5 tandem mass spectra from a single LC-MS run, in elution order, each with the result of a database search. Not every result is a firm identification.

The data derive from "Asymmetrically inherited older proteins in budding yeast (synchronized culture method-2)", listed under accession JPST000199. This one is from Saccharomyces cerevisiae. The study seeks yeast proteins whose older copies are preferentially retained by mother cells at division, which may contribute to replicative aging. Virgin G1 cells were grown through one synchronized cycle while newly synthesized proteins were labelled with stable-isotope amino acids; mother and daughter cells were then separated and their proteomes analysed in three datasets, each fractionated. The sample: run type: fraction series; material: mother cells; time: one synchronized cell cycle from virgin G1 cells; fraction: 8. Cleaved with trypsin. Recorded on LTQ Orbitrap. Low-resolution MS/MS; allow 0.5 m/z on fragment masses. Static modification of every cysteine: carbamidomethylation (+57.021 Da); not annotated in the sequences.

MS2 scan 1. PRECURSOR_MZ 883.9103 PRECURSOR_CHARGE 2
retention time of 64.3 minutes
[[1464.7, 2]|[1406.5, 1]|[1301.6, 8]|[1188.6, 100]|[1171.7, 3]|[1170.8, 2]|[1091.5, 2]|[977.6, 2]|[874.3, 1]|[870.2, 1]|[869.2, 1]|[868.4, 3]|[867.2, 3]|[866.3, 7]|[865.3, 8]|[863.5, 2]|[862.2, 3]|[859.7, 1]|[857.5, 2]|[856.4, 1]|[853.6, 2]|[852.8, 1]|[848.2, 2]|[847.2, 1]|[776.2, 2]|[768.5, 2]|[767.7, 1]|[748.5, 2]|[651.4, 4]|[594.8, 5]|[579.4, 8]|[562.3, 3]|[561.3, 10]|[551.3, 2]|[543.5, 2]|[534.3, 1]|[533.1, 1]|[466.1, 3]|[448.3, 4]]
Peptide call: NTSYIPNNDNCLSVR (99%)
Backbone bonds with an ion: 4 of 14
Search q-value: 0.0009
Neutral mass: 1765.806 Da
Peak assignments: 748.5 [y6], 863.5 [y7 +D], 1188.6 [y10 +PNN], 594.8 [y10^2], 1301.6 [y11 +I], 651.4 [y11^2], 466.1 [b4], 579.4 [b5 +I], 1171.7 [y10-NH3], 448.3 [b4-H2O], 561.3 [b5-H2O]

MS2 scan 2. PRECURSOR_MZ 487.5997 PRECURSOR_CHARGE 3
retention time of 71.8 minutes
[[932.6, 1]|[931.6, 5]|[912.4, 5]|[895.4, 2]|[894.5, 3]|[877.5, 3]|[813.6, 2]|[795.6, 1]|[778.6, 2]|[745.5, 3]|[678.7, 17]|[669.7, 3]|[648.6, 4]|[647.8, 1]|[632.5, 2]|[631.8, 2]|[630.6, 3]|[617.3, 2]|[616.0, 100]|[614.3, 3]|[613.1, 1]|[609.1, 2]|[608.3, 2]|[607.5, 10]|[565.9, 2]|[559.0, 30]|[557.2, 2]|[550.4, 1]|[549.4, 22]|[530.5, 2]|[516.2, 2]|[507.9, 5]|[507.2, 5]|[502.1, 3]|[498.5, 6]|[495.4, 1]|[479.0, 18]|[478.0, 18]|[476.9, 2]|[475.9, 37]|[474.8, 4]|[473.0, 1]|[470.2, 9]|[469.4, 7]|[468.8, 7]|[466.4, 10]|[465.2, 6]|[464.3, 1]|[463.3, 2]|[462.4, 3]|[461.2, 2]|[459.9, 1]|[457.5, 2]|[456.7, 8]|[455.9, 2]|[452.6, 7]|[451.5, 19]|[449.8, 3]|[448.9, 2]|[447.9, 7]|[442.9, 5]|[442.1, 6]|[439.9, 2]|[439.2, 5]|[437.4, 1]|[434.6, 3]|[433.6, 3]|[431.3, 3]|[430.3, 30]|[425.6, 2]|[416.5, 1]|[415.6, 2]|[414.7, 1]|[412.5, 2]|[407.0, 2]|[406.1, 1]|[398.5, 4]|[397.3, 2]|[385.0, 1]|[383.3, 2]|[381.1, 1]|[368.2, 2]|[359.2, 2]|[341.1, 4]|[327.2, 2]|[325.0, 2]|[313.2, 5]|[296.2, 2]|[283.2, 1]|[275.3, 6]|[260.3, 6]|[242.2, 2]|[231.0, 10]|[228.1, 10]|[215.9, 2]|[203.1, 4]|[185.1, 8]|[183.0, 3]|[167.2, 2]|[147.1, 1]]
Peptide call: no reliable match
Neutral mass: 1459.777 Da

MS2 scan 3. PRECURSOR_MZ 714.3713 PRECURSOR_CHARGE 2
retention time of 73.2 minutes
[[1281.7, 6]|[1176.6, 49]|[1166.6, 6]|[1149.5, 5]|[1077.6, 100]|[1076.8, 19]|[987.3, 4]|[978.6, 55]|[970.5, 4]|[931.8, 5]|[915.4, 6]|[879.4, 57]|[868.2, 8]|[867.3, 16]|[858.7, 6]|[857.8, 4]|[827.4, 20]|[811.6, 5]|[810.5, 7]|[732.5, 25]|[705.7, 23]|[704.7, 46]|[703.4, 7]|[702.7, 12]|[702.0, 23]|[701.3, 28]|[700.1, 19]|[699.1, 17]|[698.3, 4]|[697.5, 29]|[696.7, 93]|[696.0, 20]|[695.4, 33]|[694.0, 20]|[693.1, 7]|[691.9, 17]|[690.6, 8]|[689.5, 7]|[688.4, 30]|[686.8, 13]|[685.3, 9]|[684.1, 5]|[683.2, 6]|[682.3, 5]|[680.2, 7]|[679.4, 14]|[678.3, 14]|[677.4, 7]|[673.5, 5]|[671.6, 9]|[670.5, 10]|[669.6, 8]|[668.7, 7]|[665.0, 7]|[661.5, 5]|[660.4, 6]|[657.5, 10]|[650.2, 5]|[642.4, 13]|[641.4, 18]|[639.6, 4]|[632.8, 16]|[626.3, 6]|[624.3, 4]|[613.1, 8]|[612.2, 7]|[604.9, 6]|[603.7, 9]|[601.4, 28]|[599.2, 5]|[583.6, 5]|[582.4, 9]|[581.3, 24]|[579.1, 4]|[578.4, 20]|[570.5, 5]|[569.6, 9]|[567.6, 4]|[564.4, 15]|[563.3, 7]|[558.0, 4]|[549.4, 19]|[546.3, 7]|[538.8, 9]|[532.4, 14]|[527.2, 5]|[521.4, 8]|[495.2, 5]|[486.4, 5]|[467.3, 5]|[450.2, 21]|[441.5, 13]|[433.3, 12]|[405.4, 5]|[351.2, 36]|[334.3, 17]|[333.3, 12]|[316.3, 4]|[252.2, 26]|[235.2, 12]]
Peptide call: NHVVVFMPEIDK (99%)
Backbone bonds with an ion: 9 of 11
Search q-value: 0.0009
Neutral mass: 1426.728 Da
Peak assignments: 601.4 [y5], 732.5 [y6 +M], 879.4 [y7 +F], 978.6 [y8 +V], 1077.6 [y9 +V], 1176.6 [y10 +V], 657.5 [y11^2 +H], 252.2 [b2 +NH], 351.2 [b3 +V], 450.2 [b4 +V], 549.4 [b5 +V], 696.7 [b6 +F], 827.4 [b7 +M], 1166.6 [b10 +PEI], 1281.7 [b11 +D], 486.4 [y4-H2O], 235.2 [b2-NH3], 333.3 [b3-H2O], 334.3 [b3-NH3], 433.3 [b4-NH3], 532.4 [b5-NH3], 810.5 [b7-NH3], 521.4 [a5], 697.5 [b6 M+1], 811.6 [b7-NH3 M+1]

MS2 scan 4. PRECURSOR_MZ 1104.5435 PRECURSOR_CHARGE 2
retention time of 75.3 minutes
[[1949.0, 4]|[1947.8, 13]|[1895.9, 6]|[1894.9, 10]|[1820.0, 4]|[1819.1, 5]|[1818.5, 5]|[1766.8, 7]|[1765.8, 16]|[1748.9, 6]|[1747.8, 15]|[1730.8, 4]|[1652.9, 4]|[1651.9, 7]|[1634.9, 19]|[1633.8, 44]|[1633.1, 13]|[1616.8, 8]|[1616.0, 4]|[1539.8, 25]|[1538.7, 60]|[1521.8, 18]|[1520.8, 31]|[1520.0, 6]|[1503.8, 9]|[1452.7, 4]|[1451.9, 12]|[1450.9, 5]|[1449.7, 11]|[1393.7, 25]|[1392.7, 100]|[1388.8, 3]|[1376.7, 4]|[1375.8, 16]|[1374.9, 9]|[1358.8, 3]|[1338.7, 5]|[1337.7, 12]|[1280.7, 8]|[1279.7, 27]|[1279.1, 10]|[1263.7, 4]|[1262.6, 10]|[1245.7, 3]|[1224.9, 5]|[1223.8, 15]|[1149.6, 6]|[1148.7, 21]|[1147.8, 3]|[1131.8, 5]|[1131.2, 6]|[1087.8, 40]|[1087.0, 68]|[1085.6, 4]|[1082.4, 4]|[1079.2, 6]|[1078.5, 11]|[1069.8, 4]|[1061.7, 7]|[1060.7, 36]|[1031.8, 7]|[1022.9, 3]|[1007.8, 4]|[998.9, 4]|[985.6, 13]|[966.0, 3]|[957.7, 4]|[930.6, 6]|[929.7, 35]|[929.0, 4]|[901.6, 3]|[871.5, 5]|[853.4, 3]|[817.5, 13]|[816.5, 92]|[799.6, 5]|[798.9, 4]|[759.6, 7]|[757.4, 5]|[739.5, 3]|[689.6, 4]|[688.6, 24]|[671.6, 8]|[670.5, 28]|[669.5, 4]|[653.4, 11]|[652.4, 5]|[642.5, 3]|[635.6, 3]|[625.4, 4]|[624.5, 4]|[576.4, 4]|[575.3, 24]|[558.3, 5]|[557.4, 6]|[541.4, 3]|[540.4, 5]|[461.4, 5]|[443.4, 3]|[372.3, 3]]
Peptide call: no reliable match
Neutral mass: 2207.072 Da

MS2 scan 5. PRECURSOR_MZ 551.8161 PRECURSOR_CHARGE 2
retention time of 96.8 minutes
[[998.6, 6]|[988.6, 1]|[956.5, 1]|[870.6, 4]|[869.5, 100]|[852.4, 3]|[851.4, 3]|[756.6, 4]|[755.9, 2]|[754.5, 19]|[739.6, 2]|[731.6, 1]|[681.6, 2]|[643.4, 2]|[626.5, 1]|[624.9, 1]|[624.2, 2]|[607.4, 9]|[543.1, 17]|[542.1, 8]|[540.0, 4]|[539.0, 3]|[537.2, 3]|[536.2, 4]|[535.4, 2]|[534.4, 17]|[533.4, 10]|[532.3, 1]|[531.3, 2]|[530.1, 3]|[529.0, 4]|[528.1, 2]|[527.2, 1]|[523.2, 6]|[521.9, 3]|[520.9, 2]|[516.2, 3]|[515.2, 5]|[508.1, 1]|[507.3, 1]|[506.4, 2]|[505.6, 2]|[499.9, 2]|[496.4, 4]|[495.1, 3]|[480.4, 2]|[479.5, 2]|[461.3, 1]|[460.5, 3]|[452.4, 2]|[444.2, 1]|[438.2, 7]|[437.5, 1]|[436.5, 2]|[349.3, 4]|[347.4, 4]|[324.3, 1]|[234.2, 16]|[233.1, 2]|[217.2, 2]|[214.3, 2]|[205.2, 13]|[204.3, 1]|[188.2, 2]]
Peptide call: no confident match
Neutral mass: 1101.618 Da